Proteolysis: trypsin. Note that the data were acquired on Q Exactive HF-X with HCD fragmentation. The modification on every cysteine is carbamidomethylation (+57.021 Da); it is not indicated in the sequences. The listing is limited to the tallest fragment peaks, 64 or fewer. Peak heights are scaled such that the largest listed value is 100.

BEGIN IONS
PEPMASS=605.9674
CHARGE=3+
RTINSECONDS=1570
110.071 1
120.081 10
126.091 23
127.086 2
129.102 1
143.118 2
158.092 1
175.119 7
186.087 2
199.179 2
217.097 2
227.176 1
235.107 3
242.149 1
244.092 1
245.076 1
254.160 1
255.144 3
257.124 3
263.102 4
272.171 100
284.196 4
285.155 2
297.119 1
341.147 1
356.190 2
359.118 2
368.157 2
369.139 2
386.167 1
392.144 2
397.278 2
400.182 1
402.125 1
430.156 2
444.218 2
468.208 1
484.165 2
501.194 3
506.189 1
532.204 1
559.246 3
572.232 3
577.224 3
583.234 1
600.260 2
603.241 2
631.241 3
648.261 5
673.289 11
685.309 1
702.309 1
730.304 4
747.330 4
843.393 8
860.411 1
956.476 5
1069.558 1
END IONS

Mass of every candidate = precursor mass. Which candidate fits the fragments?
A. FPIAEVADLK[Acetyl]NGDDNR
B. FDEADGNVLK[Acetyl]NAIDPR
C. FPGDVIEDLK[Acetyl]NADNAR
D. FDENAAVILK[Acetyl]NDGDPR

D; FDENAAVILK[Acetyl]NDGDPR.

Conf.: 0.99
Explained peaks: 175.119 -> y1, 272.171 -> y2, 444.218 -> y4, 559.246 -> y5, 673.289 -> y6, 843.393 -> y7, 956.476 -> y8, 1069.558 -> y9, 263.102 -> b2, 392.144 -> b3, 506.189 -> b4, 577.224 -> b5, 648.261 -> b6, 747.330 -> b7, 860.411 -> b8, 158.092 -> y1-17, 254.160 -> y2-18, 255.144 -> y2-17, 631.241 -> b6-17, 730.304 -> b7-17, 235.107 -> a2, 186.087 -> int. NA, 199.179 -> int. IL-28, 227.176 -> int. IL, 242.149 -> int. AAV, 244.092 -> int. EN, 245.076 -> int. DE, 257.124 -> int. NAA, 284.196 -> int. LK[Acetyl], 285.155 -> int. K[Acetyl]N, 356.190 -> int. NAAV, 359.118 -> int. DEN, 386.167 -> int. ENAA, 397.278 -> int. ILK[Acetyl], 400.182 -> int. K[Acetyl]ND, 402.125 -> int. NDGD, 430.156 -> int. DENA, 120.081 -> immonium F, 126.091 -> immonium K(ac)-17, 143.118 -> immonium K(ac)